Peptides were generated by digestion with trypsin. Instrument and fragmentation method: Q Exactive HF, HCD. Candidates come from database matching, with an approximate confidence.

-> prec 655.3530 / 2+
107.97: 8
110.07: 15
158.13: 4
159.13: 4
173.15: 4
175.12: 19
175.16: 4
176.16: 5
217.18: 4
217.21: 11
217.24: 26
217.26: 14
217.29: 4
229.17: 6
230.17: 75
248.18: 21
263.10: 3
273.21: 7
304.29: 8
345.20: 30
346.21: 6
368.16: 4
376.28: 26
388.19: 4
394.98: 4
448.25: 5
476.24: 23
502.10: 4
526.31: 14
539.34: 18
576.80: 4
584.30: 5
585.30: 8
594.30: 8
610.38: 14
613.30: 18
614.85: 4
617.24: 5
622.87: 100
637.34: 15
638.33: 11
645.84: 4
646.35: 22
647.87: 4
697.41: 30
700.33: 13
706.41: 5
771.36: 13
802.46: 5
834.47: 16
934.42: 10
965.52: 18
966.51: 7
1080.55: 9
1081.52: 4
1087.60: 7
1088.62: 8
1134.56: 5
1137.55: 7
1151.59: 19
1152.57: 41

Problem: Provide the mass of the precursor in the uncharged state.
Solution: Using (m/z − 1.00728) × 2, the mass is 1308.691 Da.

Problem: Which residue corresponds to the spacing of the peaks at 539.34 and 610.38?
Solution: Observed difference: 71.04. Matching residue: alanine (A). Residue mass: 71.04.

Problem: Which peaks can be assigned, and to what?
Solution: y1 376.28, y2 539.34, y3 610.38, y4 697.41, y5 834.47, b1 345.20, b2 476.24, b3 613.30, b4 700.33, b5 771.36, b6 934.42, a2 448.25, a3 585.30, p-H2O^2 646.35, immonium H 110.07, whole tag 230.17

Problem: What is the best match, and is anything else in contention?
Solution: [+229.1629]-DMHSAYK[+229.1629], probability 99%